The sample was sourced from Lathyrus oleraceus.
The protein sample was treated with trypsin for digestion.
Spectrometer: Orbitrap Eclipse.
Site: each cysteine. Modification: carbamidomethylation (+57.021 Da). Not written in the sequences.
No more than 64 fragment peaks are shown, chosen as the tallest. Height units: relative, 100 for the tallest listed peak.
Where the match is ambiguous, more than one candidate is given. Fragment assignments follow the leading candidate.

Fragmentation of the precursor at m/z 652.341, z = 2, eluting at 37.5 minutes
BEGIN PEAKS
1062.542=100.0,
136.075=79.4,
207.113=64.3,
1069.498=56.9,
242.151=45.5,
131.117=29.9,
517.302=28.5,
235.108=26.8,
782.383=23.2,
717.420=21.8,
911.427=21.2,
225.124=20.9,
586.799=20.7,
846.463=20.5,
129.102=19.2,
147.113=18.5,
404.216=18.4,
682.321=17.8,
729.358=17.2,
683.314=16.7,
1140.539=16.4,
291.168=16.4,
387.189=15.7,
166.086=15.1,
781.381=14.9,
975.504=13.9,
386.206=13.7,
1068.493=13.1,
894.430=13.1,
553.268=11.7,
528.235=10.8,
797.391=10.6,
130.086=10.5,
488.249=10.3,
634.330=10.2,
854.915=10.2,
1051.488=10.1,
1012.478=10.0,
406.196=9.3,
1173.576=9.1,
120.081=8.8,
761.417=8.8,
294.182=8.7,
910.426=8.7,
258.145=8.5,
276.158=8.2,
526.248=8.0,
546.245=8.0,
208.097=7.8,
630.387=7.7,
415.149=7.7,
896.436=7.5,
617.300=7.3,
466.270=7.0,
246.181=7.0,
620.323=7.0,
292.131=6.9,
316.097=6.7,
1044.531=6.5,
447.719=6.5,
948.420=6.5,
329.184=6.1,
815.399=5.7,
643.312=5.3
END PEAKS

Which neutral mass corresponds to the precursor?
It is 1302.667 Da, since (m/z − 1.00728) × 2 gives that value.

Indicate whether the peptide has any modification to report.
The answer is no.

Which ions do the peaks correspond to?
y1-18 at 129.102, y1-17 at 130.086, y1 at 147.113, b2-17 at 225.124, b2 at 242.151, y2-18 at 258.145, y2 at 276.158, b3 at 329.184, y3-18 at 386.206, y3-17 at 387.189, y3 at 404.216, y4 at 517.302, y10-18^2 at 586.799, y5 at 630.387, y6 at 717.420, y7 at 846.463, y8 at 975.504, y9-18 at 1044.531, y9 at 1062.542, b10-17 at 1140.539, y10-17 at 1173.576

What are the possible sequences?
LQSEESIIQEK (0.99)

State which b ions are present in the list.
b2 and b3.

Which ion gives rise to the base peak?
The signal at m/z 1062.542 is annotated y9: the last 9 residues (SEESIIQEK), charge 1+.